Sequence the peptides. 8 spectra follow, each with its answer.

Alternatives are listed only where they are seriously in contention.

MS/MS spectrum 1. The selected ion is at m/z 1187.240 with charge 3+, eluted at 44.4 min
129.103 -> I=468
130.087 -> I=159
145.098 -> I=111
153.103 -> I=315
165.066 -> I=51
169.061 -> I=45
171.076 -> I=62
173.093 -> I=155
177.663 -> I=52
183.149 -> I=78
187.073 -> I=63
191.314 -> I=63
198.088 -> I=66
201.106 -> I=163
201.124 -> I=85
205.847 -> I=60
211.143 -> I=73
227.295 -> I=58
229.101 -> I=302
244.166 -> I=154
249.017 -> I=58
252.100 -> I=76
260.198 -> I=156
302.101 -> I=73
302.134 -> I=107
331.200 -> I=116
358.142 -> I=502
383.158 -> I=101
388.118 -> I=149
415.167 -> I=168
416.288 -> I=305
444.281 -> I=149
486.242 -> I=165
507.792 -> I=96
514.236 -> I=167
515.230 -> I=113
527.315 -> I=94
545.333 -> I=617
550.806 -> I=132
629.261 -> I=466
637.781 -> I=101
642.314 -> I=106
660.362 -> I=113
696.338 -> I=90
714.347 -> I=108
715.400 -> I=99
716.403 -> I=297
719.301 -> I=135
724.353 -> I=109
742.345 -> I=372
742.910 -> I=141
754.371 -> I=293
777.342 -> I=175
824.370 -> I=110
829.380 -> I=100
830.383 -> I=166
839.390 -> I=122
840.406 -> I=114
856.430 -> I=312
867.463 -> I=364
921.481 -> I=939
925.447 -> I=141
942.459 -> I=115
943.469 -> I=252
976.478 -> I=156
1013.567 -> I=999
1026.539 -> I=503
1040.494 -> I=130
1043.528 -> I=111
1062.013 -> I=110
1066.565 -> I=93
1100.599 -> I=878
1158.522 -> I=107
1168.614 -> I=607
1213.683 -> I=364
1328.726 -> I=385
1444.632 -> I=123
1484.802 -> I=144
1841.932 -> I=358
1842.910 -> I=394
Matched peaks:
260.198  y2 +LK
416.288  y4 +GV
545.333  y5 +E
660.362  y6 +D
1013.567  y9 +PKQ
1100.599  y10 +S
550.806  y10 2+
1213.683  y11 +I
1328.726  y12 +D
1484.802  y14 +GV
742.910  y14 2+
1841.932  y17 +PME
921.481  y17 2+
1026.539  y19 2+ +PL
173.093  b2 +TA
302.134  b3 +E
777.342  b7
719.301  b14 2+
129.103  y1-H2O
130.087  y1-NH3
527.315  y5-H2O
642.314  b6-CH4SO
145.098  a2
169.061  int. EG-H2O
183.149  int. PL-CO
187.073  int. EG
201.106  int. PM-CO
201.124  int. IS
211.143  int. PL
229.101  int. PM
302.101  int. DEG
358.142  int. PME
415.167  int. PMEG
514.236  int. PMEGV
629.261  int. PMEGVD
Likeliest peptide: TAEEM[Oxidation]KATESGAQSAPLPMEGVDISPKQDEGVLK
Est. probability: 90%
Other contenders: none
Theoretical neutral mass: 3558.7069 Da
Bonds covered: 15 of 33
Protein's organism: Homo sapiens

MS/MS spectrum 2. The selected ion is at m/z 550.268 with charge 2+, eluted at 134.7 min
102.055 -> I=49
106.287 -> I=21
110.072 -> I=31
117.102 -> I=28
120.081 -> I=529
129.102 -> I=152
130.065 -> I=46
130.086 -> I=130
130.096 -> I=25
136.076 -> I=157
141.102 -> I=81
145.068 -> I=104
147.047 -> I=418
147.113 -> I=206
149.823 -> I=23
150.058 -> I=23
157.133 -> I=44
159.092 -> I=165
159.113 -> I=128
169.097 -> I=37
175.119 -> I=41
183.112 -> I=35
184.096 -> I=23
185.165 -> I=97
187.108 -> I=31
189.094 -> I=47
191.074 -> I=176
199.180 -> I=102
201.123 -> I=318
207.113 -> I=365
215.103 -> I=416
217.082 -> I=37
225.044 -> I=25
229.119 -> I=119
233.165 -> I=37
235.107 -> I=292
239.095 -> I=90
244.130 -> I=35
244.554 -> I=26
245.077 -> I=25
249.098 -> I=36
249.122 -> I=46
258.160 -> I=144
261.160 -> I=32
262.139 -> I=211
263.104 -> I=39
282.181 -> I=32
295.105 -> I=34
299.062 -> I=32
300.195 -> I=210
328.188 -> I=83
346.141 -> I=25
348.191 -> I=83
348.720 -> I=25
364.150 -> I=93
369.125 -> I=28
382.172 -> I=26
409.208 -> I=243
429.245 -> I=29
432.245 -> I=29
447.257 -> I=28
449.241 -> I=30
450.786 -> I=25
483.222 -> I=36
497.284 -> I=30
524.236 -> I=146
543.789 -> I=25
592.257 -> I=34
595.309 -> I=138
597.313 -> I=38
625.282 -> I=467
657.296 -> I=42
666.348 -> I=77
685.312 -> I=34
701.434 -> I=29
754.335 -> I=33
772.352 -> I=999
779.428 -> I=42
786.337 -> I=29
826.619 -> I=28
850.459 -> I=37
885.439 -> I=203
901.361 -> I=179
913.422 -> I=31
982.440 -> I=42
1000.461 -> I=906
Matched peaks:
147.113  y1 +K
262.139  y2 +D
409.208  y3 +F
524.236  y4 +D
625.282  y5 +T
772.352  y6 +F
885.439  y7 +L
1000.461  y8 +N[Deamidated]
215.103  b2 +VN[Deamidated]
328.188  b3 +L
129.102  y1-H2O
130.086  y1-NH3
244.130  y2-H2O
754.335  y6-H2O
187.108  a2
300.195  a3
201.123  int. N[Deamidated]L-CO
217.082  int. TD
229.119  int. N[Deamidated]L
233.165  int. LF-CO
235.107  int. DF-CO
249.122  int. FT
261.160  int. LF
263.104  int. DF
346.141  int. FTD-H2O
364.150  int. FTD
120.081  immonium F
Likeliest peptide: VN[Deamidated]LFTDFDK
Est. probability: 99%
Other contenders: none
Theoretical neutral mass: 1098.5233 Da
Bonds covered: 8 of 8
Protein's organism: Homo sapiens

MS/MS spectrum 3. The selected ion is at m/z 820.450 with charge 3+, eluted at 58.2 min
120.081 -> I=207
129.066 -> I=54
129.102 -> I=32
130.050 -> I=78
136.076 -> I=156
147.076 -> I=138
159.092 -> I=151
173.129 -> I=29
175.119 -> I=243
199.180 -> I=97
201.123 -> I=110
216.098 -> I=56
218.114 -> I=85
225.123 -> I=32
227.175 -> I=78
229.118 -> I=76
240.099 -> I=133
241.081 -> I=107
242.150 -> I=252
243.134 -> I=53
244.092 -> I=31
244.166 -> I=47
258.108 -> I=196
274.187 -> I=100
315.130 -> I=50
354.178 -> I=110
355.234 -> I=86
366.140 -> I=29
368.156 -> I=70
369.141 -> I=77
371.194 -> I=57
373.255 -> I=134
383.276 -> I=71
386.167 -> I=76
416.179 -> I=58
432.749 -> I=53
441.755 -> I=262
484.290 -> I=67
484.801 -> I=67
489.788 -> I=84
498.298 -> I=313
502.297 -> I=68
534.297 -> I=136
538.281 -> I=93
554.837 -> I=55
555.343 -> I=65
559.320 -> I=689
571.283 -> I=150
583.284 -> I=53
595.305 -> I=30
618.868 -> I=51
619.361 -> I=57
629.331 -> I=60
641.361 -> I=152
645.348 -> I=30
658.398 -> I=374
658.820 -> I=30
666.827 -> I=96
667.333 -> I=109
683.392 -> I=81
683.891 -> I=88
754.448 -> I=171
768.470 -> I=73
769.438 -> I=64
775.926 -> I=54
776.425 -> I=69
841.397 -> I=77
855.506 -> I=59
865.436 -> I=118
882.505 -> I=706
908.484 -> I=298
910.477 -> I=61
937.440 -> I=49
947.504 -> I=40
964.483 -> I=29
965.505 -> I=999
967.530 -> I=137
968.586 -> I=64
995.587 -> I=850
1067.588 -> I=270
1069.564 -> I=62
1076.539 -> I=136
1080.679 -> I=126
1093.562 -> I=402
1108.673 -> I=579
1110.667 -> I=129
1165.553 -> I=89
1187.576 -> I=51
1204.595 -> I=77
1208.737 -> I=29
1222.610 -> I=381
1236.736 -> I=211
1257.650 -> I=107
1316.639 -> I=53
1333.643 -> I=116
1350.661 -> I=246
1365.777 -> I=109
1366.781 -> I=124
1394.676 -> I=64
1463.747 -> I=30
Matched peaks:
175.119  y1 +R
274.187  y2 +V
373.255  y3 +V
502.297  y4 +E
559.320  y5 +G
908.484  y8 +SYV
965.505  y9 +G
1093.562  y10 +Q
1222.610  y11 +E
1350.661  y12 +Q
1463.747  y13 +L
227.175  b2 +LL
383.276  b3 +R
641.361  b5 +EE
754.448  b6 +L
882.505  b7 +Q
441.755  b7 2+
995.587  b8 +L
498.298  b8 2+
1108.673  b9 +L
554.837  b9 2+
1236.736  b10 +Q
618.868  b10 2+
1365.777  b11 +E
683.392  b11 2+
775.926  b13 2+ +QG
484.290  y4-H2O
1076.539  y10-NH3
538.281  y10-H2O 2+
1204.595  y11-H2O
1333.643  y12-NH3
666.827  y12-H2O 2+
432.749  b7-H2O 2+
489.788  b8-NH3 2+
199.180  a2
1080.679  a9
1208.737  a10
201.123  int. EV-CO
225.123  int. EL-H2O
229.118  int. EV
240.099  int. QE-H2O
242.150  int. LQ
243.134  int. EL
258.108  int. QE
315.130  int. EQG
355.234  int. LQL
368.156  int. QEQ-H2O
371.194  int. ELQ
386.167  int. QEQ
136.076  immonium Y
555.343  b9 2+ M+1
667.333  y12-H2O 2+ M+1
683.891  b11 2+ M+1
776.425  b13 2+ M+1
1366.781  b11 M+1
Likeliest peptide: LLREELQLLQEQGSYVGEVVR at M+1
Est. probability: 90%
Other contenders: none
Theoretical neutral mass: 2457.3227 Da
Bonds covered: 16 of 20
Protein's organism: Homo sapiens

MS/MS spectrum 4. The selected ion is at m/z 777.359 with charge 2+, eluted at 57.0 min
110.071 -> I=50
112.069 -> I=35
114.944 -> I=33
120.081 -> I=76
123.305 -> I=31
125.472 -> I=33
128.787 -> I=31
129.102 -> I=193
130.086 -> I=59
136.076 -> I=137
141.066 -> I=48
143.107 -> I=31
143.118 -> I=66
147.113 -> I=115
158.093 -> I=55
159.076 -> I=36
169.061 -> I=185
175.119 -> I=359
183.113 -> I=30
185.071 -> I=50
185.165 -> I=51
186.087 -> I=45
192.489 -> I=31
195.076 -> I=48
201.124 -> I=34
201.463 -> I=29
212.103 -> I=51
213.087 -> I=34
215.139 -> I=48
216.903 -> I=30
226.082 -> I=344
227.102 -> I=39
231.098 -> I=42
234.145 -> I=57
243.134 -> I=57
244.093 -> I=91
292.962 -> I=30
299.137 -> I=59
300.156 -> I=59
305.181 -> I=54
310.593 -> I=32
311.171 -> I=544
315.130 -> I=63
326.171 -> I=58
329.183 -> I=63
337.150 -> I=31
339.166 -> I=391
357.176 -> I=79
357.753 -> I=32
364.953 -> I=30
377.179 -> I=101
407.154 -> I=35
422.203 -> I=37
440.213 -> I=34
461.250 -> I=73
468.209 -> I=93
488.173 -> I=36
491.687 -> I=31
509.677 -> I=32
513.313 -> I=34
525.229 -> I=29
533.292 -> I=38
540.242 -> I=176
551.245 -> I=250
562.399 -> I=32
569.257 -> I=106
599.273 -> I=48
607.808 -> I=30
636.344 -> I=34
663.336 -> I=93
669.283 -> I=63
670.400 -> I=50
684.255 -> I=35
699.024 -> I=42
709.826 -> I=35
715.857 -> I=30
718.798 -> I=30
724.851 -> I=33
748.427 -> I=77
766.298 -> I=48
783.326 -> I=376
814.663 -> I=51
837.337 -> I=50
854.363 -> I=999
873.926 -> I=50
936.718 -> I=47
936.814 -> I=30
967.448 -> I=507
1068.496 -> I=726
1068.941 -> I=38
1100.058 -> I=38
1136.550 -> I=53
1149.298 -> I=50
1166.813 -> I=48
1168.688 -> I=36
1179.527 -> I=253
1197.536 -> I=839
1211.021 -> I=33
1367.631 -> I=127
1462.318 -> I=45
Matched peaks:
175.119  y1 +R
377.179  y3 +SD
540.242  y4 +Y
669.283  y5 +E
783.326  y6 +N
854.363  y7 +A
967.448  y8 +I
1068.496  y9 +T
1197.536  y10 +E
599.273  y10 2+
244.093  b3 +[Acetyl]-SGG
357.176  b4 +I
158.093  y1-NH3
766.298  y6-NH3
837.337  y7-NH3
1179.527  y10-H2O
169.061  b2-H2O
226.082  b3-H2O
339.166  b4-H2O
468.209  b5-H2O
569.257  b6-H2O
159.076  a2
329.183  a4
186.087  int. AN
213.087  int. ET-H2O
215.139  int. TI
231.098  int. ET
243.134  int. IE
300.156  int. GIE
315.130  int. ANE
407.154  int. NEY
136.076  immonium Y
Likeliest peptide: [Acetyl]-SGGIETIANEYSDR
Est. probability: 99%
Other contenders: none
Theoretical neutral mass: 1552.7005 Da
Bonds covered: 10 of 13
Protein's organism: Homo sapiens

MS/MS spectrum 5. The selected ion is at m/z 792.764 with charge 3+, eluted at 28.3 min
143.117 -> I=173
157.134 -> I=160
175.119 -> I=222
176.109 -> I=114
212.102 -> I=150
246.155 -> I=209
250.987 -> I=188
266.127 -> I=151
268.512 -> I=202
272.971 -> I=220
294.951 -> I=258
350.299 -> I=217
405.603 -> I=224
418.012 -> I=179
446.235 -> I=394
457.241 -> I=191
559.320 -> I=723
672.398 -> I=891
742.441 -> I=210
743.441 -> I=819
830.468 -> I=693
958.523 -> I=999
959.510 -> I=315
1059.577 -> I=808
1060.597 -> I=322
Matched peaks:
175.119  y1 +R
246.155  y2 +A
446.235  y4 +AE
559.320  y5 +L
672.398  y6 +L
743.441  y7 +A
830.468  y8 +S
958.523  y9 +Q
1059.577  y10 +T
Likeliest peptide: [Acetyl]-GIFTSEIGTKQITQSALLAEAR
Est. probability: 90%
Other contenders: none
Theoretical neutral mass: 2375.2696 Da
Bonds covered: 9 of 21
Protein's organism: Homo sapiens

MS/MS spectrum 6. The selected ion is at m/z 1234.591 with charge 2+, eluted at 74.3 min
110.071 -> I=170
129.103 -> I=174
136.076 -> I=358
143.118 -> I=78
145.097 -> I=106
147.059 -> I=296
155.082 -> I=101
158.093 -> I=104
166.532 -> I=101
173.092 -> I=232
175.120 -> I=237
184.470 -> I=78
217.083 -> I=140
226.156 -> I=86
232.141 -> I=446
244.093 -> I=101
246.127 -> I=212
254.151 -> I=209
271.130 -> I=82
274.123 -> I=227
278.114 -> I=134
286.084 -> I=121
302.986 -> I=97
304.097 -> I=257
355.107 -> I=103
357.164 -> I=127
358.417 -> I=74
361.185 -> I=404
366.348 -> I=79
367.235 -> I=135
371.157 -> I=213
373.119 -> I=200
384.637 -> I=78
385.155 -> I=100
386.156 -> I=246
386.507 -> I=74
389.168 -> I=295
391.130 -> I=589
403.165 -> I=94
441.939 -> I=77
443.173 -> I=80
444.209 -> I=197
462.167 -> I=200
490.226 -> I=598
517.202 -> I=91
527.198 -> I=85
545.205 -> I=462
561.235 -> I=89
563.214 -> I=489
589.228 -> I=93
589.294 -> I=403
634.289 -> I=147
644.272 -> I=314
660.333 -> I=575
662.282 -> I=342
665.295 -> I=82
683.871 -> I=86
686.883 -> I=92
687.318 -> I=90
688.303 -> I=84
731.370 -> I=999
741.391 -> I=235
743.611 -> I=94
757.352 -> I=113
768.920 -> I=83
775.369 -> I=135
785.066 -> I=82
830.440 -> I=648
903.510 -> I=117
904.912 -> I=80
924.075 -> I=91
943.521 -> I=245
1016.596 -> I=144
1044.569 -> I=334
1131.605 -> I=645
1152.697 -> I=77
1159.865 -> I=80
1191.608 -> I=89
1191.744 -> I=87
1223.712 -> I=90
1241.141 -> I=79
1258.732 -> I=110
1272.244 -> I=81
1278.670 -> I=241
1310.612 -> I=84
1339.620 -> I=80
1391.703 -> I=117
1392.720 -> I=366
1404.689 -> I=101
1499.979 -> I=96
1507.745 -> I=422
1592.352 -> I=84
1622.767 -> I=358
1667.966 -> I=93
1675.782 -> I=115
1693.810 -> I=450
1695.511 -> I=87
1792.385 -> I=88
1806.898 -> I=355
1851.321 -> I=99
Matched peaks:
175.120  y1 +R
232.141  y2 +G
361.185  y3 +E
490.226  y4 +E
589.294  y5 +V
660.333  y6 +A
731.370  y7 +A
830.440  y8 +V
943.521  y9 +I
1044.569  y10 +T
1131.605  y11 +S
1278.670  y12 +F
1392.720  y13 +N
1507.745  y14 +D
1622.767  y15 +D
1693.810  y16 +A
1806.898  y17 +L
563.214  b5
662.282  b6 +V
775.369  b7 +L
158.093  y1-NH3
1675.782  y16-H2O
545.205  b5-H2O
644.272  b6-H2O
757.352  b7-H2O
634.289  a6
217.083  int. SE
Likeliest peptide: [Carbamyl]-TASEMVLADDNFSTIVAAVEEGR
Est. probability: 99%
Other contenders: none
Theoretical neutral mass: 2467.1537 Da
Bonds covered: 18 of 22

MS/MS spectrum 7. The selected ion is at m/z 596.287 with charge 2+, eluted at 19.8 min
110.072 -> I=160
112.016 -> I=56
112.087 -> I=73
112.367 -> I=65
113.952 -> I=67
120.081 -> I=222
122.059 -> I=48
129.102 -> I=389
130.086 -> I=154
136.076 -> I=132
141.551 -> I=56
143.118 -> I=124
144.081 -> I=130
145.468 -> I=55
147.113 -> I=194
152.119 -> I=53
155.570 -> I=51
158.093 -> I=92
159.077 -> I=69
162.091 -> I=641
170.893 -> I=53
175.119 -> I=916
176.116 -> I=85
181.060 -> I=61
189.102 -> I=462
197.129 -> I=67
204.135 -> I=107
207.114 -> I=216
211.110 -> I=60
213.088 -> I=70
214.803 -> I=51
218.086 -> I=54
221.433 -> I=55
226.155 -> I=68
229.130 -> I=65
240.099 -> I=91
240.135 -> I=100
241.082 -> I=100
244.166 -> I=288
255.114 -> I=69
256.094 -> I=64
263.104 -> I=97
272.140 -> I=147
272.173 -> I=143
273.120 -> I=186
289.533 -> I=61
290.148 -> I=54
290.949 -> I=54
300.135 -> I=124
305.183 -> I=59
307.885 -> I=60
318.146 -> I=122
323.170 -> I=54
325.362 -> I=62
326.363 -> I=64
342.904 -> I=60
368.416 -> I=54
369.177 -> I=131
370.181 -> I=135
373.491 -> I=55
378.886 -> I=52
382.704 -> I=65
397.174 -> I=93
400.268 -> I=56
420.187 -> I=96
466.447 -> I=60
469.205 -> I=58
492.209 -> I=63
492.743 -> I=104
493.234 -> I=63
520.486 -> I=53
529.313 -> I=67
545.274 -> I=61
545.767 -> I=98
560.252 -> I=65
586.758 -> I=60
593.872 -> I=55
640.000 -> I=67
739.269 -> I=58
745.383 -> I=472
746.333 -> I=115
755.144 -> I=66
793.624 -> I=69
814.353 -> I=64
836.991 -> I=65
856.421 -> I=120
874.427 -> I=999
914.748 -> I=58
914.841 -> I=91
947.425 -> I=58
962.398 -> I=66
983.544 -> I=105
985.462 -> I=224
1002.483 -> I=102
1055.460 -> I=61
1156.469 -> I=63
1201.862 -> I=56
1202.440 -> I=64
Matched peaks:
147.113  y1 +K
244.166  y2 +P
400.268  y3 +R
529.313  y4 +E
745.383  y6 +SE
874.427  y7 +E
1002.483  y8 +Q
318.146  b2 +[Acetyl]-FQ
129.102  y1-H2O
130.086  y1-NH3
226.155  y2-H2O
856.421  y7-H2O
985.462  y8-NH3
492.743  y8-H2O 2+
493.234  y8-NH3 2+
300.135  b2-H2O
162.091  a1
290.148  a2
112.087  immonium R-NH3
120.081  immonium F
Likeliest peptide: [Acetyl]-FQESEERPK
Est. probability: 99%
Other contenders: none
Theoretical neutral mass: 1190.5568 Da
Bonds covered: 7 of 8
Protein's organism: Homo sapiens

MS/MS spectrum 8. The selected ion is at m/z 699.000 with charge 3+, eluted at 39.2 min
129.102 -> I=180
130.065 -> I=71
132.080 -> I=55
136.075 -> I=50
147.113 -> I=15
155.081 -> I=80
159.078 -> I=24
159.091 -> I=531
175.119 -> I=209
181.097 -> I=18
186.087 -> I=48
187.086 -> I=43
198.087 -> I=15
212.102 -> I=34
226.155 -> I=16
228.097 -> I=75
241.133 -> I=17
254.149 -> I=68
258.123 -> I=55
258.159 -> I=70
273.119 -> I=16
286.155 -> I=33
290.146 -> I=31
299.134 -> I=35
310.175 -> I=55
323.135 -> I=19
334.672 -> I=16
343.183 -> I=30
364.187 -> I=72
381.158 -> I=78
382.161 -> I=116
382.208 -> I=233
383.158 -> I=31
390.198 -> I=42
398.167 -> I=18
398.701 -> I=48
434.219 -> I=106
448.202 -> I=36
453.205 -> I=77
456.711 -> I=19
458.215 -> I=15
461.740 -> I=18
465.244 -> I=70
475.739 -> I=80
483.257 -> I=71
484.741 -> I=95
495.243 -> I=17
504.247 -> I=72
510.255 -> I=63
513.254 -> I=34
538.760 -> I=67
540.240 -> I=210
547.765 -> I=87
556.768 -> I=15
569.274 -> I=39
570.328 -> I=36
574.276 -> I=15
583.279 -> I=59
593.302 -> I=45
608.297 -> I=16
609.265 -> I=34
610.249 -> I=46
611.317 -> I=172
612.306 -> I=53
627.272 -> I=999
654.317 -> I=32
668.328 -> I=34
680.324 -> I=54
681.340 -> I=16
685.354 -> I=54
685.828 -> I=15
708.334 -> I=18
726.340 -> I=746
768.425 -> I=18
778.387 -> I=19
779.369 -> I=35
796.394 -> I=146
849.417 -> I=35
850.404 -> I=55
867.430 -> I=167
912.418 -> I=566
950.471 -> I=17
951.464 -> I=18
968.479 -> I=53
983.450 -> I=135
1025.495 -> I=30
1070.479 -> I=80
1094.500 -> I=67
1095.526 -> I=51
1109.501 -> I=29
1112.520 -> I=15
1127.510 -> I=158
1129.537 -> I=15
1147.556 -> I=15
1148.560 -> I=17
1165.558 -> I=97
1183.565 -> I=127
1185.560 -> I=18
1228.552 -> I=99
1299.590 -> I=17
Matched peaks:
175.119  y1 +R
290.146  y2 +D
453.205  y3 +Y
540.240  y4 +S
627.272  y5 +S
726.340  y6 +V
912.418  y7 +W
456.711  y7 2+
983.450  y8 +A
1070.479  y9 +S
1127.510  y10 +G
1228.552  y11 +T
1299.590  y12 +A
155.081  b2 +PG
254.149  b3 +V
382.208  b4 +Q
483.257  b5 +T
611.317  b6 +Q
668.328  b7 +G
796.394  b8 +Q
867.430  b9 +A
968.479  b10 +T
1025.495  b11 +G
1112.520  b12 +S
1183.565  b13 +A
273.119  y2-NH3
609.265  y5-H2O
610.249  y5-NH3
708.334  y6-H2O
448.202  y7-NH3 2+
1109.501  y10-H2O
465.244  b5-H2O
593.302  b6-H2O
778.387  b8-H2O
779.369  b8-NH3
849.417  b9-H2O
850.404  b9-NH3
950.471  b10-H2O
1165.558  b13-H2O
226.155  a3
186.087  int. QG
258.123  int. AW
258.159  int. WV-CO
286.155  int. WV
136.075  immonium Y
159.091  immonium W
Likeliest peptide: PGVQTQGQATGSAWVSSYDR
Est. probability: 99%
Other contenders: none
Theoretical neutral mass: 2093.9766 Da
Bonds covered: 18 of 19
Protein's organism: Homo sapiens

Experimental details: The sample material stems from Homo sapiens. The peptides come from proteins digested with trypsin. Note that fragmentation was by HCD.